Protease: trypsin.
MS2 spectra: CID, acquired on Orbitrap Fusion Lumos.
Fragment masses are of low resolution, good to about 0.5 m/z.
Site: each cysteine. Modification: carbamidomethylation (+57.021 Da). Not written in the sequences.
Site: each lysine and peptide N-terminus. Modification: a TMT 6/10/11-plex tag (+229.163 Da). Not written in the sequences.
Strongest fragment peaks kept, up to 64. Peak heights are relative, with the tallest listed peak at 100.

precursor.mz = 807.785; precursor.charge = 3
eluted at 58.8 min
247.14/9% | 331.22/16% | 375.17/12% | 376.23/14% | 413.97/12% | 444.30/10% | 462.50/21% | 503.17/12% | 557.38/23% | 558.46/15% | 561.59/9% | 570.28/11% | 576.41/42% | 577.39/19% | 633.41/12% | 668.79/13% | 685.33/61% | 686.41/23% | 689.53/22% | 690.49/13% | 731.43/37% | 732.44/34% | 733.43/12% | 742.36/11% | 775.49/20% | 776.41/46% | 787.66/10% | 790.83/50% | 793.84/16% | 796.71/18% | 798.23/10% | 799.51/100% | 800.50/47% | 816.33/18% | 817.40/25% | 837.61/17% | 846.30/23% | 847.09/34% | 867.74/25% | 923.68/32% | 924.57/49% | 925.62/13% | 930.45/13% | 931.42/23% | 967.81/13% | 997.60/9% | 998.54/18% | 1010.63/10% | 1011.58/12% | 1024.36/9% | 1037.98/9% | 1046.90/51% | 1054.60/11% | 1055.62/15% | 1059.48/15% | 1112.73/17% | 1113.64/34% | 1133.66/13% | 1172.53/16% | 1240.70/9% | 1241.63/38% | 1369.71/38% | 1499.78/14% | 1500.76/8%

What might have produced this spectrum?
TPTTTPPETQQSPHLSLK, confident

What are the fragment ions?
y3 576.41 | b5 731.43 | y6 or b15^2 923.68 | y13^2 846.30 | y4 689.53 | y6^2 462.50 | y3 iso1 577.39 | b1 331.22 | y1 376.23 | y4 iso1 690.49 | y5^2 413.97 | b8 1054.60 | y7 1010.63 | y16^2 997.60

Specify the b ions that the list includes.
b1, b5 and b8.